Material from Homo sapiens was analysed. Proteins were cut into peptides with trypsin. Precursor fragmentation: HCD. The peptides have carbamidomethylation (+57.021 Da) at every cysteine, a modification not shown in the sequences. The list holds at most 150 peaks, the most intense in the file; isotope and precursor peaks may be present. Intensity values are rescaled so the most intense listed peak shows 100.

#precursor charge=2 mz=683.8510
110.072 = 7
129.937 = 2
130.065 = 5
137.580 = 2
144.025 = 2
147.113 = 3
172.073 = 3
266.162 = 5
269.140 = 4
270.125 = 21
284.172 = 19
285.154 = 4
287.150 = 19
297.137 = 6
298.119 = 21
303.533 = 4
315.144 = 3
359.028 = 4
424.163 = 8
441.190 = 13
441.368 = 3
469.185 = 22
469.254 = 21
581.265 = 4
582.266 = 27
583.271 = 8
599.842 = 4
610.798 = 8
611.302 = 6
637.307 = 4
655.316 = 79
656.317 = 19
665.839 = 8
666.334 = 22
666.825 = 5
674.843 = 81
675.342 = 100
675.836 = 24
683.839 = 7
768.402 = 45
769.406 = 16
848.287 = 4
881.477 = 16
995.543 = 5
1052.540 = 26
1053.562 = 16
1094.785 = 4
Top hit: QWGNLLGEGQHK
How sure: 0.99
Next best: -
Modifications: none; Formula: C60H91N19O18; Calculated monoisotopic mass: 1365.6789 Da; Precursor error: +6.2 ppm; Matched intensity: 78%; Bond coverage: 8 of 11; From protein: Zinc finger and SCAN domain-containing protein 9 (ZSCAN9, O15535); Location: 244-255; Taxon: Homo sapiens; Order not shown by the fragments: Q1-W2, G7-E8, G9-Q10
Ion assignments:
| m/z | ion |
|---|---|
| 110.072 | immonium H |
| 147.113 | y(1) |
| 172.073 | GN internal |
| 266.162 | y(2)-H2O |
| 284.172 | y(2) |
| 285.154 | GNL internal |
| 287.150 | a(2) |
| 297.137 | b(2)-H2O |
| 298.119 | b(2)-NH3 |
| 315.144 | b(2) |
| 469.185 | b(4)-NH3 |
| 469.254 | y(4) |
| 581.265 | y(5)-NH3 |
| 582.266 | b(5)-NH3 |
| 583.271 | b(5)-NH3 M+1 |
| 610.798 | b(11) 2+ |
| 611.302 | b(11) 2+ M+1 |
| 637.307 | y(6)-H2O |
| 655.316 | y(6) |
| 656.317 | y(6) M+1 |
| 674.843 | prec-H2O 2+ |
| 675.342 | prec-NH3 2+ |
| 768.402 | y(7) |
| 769.406 | y(7) M+1 |
| 881.477 | y(8) |
| 995.543 | y(9) |
| 1052.540 | y(10) |